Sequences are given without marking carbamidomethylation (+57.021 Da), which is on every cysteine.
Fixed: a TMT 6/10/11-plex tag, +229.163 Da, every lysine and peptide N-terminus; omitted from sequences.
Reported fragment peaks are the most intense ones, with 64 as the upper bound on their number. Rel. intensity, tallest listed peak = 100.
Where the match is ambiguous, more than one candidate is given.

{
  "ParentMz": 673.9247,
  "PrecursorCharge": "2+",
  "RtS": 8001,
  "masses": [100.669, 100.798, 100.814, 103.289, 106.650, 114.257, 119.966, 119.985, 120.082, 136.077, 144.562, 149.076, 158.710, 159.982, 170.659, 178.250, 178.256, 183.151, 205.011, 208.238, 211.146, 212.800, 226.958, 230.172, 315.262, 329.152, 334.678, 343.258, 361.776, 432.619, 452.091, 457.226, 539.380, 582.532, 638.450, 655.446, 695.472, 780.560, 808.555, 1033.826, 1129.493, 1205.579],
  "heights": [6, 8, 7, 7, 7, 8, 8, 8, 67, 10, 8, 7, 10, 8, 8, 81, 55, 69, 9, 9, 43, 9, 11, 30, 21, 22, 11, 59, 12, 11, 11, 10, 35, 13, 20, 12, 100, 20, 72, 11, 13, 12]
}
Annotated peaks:
329.152	y2+
343.258	b1+
539.380	b3+
638.450	b4+
695.472	b5+
808.555	b6+
315.262	a1+
780.560	a6+
183.151	int. IP-CO
211.146	int. IP
120.082	imm(F)
136.077	imm(Y)
230.172	cleaved tag
Proposed sequence: IPVVGIPIFY
Certainty: 99%
Molecular formula: C66[13C]4H108N11[15N]O14
Cleavages seen: 6 of 9
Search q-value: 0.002
Peptide ends: one end was not made by the enzyme
Residues whose order the peaks leave open: P2-V3, P7-I8, F9-Y10

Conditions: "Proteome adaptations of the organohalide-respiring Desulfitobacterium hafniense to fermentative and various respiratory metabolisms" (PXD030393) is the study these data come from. The sample was prepared from Desulfitobacterium hafniense DCB-2. Sample conditions: strain: DCB-2; material: cells; extract: OFF-Gel peptide fraction; fraction: 07. The digest was prepared with trypsin. Fragmentation: HCD; instrument: Orbitrap Fusion Lumos.